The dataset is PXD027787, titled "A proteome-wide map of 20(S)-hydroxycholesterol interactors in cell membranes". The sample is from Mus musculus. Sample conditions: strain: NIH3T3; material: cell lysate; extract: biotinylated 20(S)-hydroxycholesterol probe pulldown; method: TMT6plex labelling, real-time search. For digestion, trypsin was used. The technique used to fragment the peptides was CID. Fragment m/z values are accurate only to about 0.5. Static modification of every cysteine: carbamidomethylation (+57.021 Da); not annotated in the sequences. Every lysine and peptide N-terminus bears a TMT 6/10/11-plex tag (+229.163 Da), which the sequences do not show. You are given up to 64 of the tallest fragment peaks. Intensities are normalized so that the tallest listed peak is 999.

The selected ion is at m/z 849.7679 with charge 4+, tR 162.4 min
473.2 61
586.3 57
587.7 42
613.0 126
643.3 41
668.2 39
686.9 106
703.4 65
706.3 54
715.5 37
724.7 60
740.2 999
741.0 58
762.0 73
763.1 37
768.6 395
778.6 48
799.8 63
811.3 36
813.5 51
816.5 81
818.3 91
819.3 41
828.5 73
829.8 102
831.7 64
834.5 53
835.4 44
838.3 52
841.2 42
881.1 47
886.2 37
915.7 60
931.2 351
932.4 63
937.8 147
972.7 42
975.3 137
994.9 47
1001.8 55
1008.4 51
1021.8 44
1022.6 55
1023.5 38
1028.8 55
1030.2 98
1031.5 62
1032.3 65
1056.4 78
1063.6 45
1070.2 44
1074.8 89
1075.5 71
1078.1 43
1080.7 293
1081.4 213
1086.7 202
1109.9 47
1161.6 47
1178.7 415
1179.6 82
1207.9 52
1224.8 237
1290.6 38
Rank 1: NELHNLLDKPQLQGIPVLVLGNKR (near certain, 99%)
Modified residues: only the fixed ones
Share of listed intensity explained: 61%
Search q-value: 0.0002
Order not shown by the fragments: N1-E2, H4-L7, P10-Q11, P16-V17, G21-K23
What each peak is:
- 740.2: y16+++
- 1178.7: b8
- 768.6: b9++
- 931.2: y15++
- 1224.8: y9
- 1086.7: b15++
- 937.8: b12++ or y21+++
- 975.3: y22+++
- 613.0: y9++
- 1030.2: b14++
- 818.3: y13++
- 1074.8: b23+++
- 1179.6: b8 isotope
- 816.5: y5
- 762.0: y12++
- 703.4: y4
- 473.2: b2
- 915.7: y6
- 586.3: b3
- 1028.8: y7
- 1001.8: b13++
- 1161.6: b8-NH3
- 1063.6: b7